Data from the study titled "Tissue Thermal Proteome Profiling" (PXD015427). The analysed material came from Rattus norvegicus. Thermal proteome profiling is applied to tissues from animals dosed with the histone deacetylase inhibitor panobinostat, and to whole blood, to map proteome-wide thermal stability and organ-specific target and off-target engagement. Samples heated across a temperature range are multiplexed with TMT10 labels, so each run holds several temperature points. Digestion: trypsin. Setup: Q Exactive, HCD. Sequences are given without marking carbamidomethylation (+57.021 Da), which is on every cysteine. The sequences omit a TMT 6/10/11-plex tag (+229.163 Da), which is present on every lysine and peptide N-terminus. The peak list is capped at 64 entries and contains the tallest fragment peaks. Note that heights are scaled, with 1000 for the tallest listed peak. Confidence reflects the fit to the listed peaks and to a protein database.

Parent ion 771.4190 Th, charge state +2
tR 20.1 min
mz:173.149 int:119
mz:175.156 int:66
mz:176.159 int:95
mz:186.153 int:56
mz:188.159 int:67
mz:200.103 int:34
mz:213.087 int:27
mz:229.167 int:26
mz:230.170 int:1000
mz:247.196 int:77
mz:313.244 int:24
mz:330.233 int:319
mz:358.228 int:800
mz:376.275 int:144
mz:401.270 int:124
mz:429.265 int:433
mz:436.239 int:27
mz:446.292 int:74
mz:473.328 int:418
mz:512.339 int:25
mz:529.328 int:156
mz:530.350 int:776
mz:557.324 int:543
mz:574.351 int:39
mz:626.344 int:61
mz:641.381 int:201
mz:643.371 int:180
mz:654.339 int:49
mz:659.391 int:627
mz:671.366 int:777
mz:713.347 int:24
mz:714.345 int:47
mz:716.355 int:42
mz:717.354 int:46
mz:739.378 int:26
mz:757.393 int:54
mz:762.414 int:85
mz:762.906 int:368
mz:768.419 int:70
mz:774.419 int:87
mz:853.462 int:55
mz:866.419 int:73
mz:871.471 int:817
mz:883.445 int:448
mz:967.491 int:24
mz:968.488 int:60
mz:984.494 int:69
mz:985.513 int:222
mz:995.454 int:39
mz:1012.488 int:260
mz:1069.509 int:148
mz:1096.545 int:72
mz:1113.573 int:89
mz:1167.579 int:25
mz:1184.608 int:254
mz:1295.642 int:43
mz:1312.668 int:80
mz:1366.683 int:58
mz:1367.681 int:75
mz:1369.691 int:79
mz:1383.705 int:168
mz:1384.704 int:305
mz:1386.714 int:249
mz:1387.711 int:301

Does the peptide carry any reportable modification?
Negative.

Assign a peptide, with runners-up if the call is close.
* QAQNPDEGPK (high, 99%)

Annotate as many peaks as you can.
ion	m/z
y1	376.28
y2	473.33
y3	530.35
y4	659.39
y5	774.42
y6	871.47
y6++	436.24
y7	985.51
y8	1113.57
y9	1184.61
b1	358.23
b2	429.27
b3	557.32
b4	671.37
b5	768.42
b6	883.45
b7	1012.49
b8	1069.51
y3-H2O	512.34
y4-H2O	641.38
y5-NH3	757.39
y6-H2O	853.46
y7-NH3	968.49
y8-NH3	1096.55
y9-NH3	1167.58
b4-NH3	654.34
b6-NH3	866.42
b7-NH3	995.45
a1	330.23
a2	401.27
a3	529.33
a4	643.37
a7	984.49
precursor-H2O++	762.41
precursor-NH3++	762.91
int. AQ	200.10
int. PD	213.09
whole tag	230.17